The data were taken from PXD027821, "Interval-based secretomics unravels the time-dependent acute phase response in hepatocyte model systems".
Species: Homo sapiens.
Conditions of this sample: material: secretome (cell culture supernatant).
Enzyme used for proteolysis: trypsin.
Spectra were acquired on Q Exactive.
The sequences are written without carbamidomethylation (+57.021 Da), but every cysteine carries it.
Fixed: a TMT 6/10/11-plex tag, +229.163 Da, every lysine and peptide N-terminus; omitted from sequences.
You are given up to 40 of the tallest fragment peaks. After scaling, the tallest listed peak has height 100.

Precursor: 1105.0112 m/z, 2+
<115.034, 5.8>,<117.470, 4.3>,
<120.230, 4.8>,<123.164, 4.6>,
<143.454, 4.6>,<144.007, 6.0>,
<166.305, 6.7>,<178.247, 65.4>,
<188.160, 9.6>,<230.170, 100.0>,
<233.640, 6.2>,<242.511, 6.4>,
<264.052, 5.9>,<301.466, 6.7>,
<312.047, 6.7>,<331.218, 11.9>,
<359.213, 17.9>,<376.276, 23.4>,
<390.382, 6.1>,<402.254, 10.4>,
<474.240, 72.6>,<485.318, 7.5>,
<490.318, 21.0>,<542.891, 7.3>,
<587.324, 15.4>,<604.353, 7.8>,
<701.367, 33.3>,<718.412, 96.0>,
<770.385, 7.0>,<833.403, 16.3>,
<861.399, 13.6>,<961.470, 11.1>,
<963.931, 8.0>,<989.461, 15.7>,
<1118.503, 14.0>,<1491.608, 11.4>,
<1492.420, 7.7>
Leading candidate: EDLNCQEEEDPMNK [confident]
PTMs: only the fixed ones; Molecular formula: C84[13C]8H147N21[15N]2O35S2; Monoisotopic mass: 2208.0080 Da; Measured neutral mass: 2208.008 Da
Ions assigned:
230.170,cleaved tag
331.218,a1+
359.213,b1+
376.276,y1+
474.240,b2+
490.318,y2+
587.324,b3+
701.367,b4+
718.412,y4+
833.403,a5+
861.399,b5+
989.461,b6+
1118.503,b7+
1491.608,b10+